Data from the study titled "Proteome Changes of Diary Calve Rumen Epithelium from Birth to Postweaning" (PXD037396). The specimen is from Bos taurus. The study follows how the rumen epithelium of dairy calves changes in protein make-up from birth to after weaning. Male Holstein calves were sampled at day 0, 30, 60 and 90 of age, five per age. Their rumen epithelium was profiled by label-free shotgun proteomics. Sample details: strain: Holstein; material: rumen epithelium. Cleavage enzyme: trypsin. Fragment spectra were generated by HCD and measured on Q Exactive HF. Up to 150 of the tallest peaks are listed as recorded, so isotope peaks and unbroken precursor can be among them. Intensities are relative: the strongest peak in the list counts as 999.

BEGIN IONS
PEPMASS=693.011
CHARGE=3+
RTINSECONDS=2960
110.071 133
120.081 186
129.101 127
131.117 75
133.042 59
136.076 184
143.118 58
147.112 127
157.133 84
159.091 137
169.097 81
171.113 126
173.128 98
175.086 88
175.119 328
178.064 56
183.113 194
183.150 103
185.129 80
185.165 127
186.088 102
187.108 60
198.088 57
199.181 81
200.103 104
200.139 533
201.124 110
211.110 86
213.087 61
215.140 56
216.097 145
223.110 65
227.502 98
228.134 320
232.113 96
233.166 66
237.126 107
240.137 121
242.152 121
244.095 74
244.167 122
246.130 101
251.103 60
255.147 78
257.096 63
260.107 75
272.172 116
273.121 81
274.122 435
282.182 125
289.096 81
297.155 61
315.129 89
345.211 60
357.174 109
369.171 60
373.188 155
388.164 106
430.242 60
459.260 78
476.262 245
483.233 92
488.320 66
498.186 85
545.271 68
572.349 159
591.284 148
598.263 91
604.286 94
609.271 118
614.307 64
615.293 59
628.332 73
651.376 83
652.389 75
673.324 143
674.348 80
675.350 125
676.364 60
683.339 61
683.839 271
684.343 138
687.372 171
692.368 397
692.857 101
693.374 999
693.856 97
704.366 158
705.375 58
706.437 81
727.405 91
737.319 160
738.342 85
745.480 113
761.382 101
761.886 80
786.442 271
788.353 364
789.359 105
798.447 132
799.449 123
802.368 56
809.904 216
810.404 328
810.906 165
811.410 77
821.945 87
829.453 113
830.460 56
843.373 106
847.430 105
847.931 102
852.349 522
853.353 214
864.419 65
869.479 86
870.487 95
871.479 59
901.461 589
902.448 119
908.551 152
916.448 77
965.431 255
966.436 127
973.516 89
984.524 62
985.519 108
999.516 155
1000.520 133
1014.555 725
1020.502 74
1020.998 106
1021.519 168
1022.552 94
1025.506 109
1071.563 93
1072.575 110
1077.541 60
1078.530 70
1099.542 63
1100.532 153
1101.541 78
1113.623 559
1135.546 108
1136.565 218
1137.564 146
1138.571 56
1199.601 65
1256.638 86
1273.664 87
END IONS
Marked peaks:
173.128,a2
175.119,y1
183.113,b2-18
201.124,b2
369.171,y6^2
430.242,y4-64
483.233,y8^2
545.271,y5-64
609.271,y5
628.332,b6
727.405,b7
737.319,y6
788.353,y7-64
789.359,y7-64 iso1
852.349,y7
853.353,y7 iso1
965.431,y8
966.436,y8 iso1
999.516,b10
1000.520,b10 iso1
1078.530,y9
1135.546,y10
1199.601,y11-64
Sequences that fit:
1. LSLQDAVSQGLIDQDM[Oxidation]ATR, probability 0.90
Modified residues: oxidation on M16; Elemental formula: C85H145N25O33S; Calculated mass: 2076.0157 Da; Matched intensity: 17%; Source protein: Desmoplakin (DSP, E1BKT9); Species: Bos taurus; Observed mass: 2076.011 Da; Residues whose order the peaks leave open: L1-S2, L3-A6, S8-Q9, D15-T18